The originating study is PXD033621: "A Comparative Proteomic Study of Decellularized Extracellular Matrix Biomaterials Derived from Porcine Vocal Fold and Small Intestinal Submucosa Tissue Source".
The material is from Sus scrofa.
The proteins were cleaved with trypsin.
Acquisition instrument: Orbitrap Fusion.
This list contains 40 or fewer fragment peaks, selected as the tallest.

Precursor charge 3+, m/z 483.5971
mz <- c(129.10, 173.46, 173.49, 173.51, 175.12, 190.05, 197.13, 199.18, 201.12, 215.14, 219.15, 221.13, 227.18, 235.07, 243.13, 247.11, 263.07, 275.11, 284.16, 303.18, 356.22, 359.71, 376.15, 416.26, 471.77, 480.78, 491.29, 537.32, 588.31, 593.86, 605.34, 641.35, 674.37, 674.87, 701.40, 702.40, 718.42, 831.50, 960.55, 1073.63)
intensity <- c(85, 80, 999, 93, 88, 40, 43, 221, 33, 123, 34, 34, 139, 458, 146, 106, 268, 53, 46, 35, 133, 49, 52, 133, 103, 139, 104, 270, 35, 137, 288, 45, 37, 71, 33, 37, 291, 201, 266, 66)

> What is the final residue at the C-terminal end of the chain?
Arginine, i.e. R.

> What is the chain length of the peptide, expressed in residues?
Number of residues: 12.

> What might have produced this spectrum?
TC(+58.01)ILEILNSTKR (0.99)

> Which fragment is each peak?
m/z 175.12: y_1
m/z 199.18: internal-IL-CO
m/z 215.14: internal-LE-CO
m/z 227.18: internal-IL
m/z 235.07: a_2
m/z 243.13: internal-LE
m/z 247.11: internal-C(+58.01)I-CO
m/z 263.07: b_2
m/z 275.11: internal-C(+58.01)I
m/z 303.18: y_5^2
m/z 356.22: internal-ILE
m/z 359.71: y_6^2
m/z 376.15: b_3
m/z 416.26: y_7^2
m/z 471.77: y_8-H2O^2
m/z 480.78: y_8^2
m/z 491.29: y_4
m/z 537.32: y_9^2
m/z 588.31: y_5-NH3
m/z 593.86: y_10^2
m/z 605.34: y_5
m/z 674.37: y_11^2
m/z 701.40: y_6-NH3
m/z 718.42: y_6
m/z 831.50: y_7
m/z 960.55: y_8
m/z 1073.63: y_9

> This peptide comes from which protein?
Titin (A0A480SN35), residues 1507 to 1518; it is shared, with other genes numbering 3.

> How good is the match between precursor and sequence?
From the calculated m/z, 483.5974, an error of -0.7 ppm follows.

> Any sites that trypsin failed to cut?
Missed sites: 1, after K11.